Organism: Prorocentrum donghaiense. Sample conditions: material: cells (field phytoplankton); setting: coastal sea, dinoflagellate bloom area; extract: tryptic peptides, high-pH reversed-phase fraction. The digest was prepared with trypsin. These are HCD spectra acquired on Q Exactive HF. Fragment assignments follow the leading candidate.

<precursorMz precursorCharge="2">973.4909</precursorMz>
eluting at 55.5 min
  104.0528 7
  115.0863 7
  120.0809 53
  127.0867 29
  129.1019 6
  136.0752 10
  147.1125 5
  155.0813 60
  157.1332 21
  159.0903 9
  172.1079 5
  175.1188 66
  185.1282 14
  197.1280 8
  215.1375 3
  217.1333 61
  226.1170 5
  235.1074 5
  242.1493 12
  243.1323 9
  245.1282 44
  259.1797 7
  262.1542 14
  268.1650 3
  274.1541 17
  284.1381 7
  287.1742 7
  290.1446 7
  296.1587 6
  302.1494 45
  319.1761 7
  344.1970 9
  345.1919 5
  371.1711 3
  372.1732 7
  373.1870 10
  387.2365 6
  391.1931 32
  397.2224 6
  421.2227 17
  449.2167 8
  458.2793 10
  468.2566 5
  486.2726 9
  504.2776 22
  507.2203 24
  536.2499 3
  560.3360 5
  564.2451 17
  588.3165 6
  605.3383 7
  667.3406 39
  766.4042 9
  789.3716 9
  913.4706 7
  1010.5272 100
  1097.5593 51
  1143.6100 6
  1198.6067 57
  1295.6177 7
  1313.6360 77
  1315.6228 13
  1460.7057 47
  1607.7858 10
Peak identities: y1 175.12, y2 290.14, y3 391.19, y4 504.28, y5 667.34, y6 766.40, y7 913.47, y8 1010.53, y9 1097.56, y10 1198.61, y11 1313.64, y12 1460.71, y13 1607.79, b2 185.13, b3 242.15, b5 486.27, y3-H2O 373.19, y11-H2O 1295.62, b5-H2O 468.26, a2 157.13, a5 458.28, internal GP-CO 127.09, internal GP 155.08, internal IT-H2O 197.13, internal IT 215.14, internal PF-CO 217.13, internal PF 245.13, internal LGP 268.17, internal GPF 302.15, internal PFV 344.20, internal GPFF 449.22, internal PFFD 507.22, imm(F) 120.08, imm(Y) 136.08
Peptide call: ALGPFFDTSPFVYITDR
P(correct): 99%
PTMs: none
Chemical formula: C93H132N20O26
Monoisotopic mass: 1944.9622 Da
Share of listed intensity explained: 81%
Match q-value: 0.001
Precursor neutral mass: 1944.967 Da
Residues the ladder does not order: A1-L2